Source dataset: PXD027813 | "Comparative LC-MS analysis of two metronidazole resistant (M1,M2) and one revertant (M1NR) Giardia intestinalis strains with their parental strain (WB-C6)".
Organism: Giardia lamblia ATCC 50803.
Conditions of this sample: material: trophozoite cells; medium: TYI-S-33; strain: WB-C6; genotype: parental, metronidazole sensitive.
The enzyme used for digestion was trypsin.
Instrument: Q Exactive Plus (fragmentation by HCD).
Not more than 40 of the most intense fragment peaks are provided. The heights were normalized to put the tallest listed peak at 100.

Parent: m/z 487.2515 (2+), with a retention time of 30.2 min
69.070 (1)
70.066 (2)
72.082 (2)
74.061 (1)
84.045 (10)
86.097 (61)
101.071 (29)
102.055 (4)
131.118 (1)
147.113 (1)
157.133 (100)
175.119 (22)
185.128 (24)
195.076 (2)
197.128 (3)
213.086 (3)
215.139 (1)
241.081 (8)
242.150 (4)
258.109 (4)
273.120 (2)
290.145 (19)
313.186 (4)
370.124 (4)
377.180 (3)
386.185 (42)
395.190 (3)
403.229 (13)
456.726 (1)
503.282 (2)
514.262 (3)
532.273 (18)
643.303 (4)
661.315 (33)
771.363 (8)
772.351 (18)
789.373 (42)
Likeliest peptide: AIQEEIDR
Assignment confidence: very strong
Modified residues: none
Elemental formula: C40H68N12O16
Monoisotopic mass: 972.4876 Da
Matched intensity: 93%
Backbone bonds with an ion: 6 of 7
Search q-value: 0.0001
Labelled peaks: 84.045 = immonium E-H2O; 86.097 = immonium L/I; 101.071 = immonium Q; 102.055 = immonium E; 157.133 = a2+; 175.119 = y1+; 185.128 = b2+; 242.150 = internal IQ; 258.109 = internal QE; 273.120 = y2-NH3+; 290.145 = y2+; 313.186 = b3+; 386.185 = y6-H2O++; 395.190 = y6++; 403.229 = y3+; 514.262 = y4-H2O+; 532.273 = y4+; 643.303 = y5-H2O+; 661.315 = y5+; 771.363 = y6-H2O+; 772.351 = y6-NH3+; 789.373 = y6+